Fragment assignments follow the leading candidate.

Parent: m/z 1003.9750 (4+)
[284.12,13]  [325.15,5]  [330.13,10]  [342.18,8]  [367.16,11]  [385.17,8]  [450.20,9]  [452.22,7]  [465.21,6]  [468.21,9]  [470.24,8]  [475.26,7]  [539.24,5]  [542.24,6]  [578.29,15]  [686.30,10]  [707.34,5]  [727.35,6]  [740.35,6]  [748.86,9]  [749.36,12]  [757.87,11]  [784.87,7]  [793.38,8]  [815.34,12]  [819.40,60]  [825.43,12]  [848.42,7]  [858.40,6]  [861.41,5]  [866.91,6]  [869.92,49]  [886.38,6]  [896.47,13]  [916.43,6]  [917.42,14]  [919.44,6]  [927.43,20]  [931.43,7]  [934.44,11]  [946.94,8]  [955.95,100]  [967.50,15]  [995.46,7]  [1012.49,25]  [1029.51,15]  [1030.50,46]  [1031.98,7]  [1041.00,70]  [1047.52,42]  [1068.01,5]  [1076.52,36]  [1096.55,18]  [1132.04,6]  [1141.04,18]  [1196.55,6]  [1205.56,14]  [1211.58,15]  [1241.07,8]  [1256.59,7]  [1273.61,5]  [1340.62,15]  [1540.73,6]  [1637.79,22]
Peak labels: 475.26 y4; 825.43 y7 +GH[Carbamidomethyl]V; 896.47 y8 +A; 1096.55 y10 +EA; 1211.58 y11 +D; 1340.62 y12 +E; 727.35 y13²⁺ +L; 1540.73 y14 +S; 1637.79 y15 +P; 819.40 y15²⁺; 869.92 y16²⁺ +T; 927.43 y17²⁺ +D; 955.95 y18²⁺ +G; 1012.49 y19²⁺ +I; 1041.00 y20²⁺ +G; 1076.52 y21²⁺ +A; 1141.04 y22²⁺ +E; 1205.56 y23²⁺ +E; 1241.07 y24²⁺ +A; 342.18 b4; 470.24 b5 +Q; 934.44 b9; 1047.52 b10 +I; 1273.61 b12 +PE; 866.91 b17²⁺; 931.43 b18²⁺ +E; 995.46 b20²⁺ +AG; 1256.59 b37³⁺; 946.94 y18-H2O²⁺; 1031.98 y20-H2O²⁺; 1068.01 y21-NH3²⁺; 1132.04 y22-H2O²⁺; 1196.55 y23-H2O²⁺; 325.15 b4-NH3; 452.22 b5-H2O; 916.43 b9-H2O; 917.42 b9-NH3; 1029.51 b10-H2O; 1030.50 b10-NH3; 707.34 b14-H2O²⁺; 757.87 b15-H2O²⁺; 793.38 b16-H2O²⁺; 858.40 b17-NH3²⁺; 284.12 internal PEG; 330.13 internal AEE; 385.17 internal PEGT; 465.21 internal PHTE; 542.24 internal PSLED; 578.29 internal PHTEI
Interpretation: QAAAQPHTEIPEGTTAEEAGIGDTPSLEDEAAGH[Carbamidomethyl]VTQAR - leaning
Measured neutral mass: 4011.871 Da

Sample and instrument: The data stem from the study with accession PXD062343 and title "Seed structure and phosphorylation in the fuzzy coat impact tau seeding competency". Sample origin: Homo sapiens. The study asks how tau filament core structure and phosphorylation of the disordered fuzzy coat affect tau seeding in primary neurons and mice. For the proteomics part, tau was phosphorylated in vitro with single kinases (CK1 delta, GSK3 beta, SAPK4) or a combination of all three. Excised gel bands were analysed by LC-MS/MS to map phosphorylation sites against untreated tau, with one run per treatment. Sample conditions: treatment: SAPK4 (MAPK13) kinase. The digesting enzyme was trypsin. Acquisition: HCD on Orbitrap Exploris 480.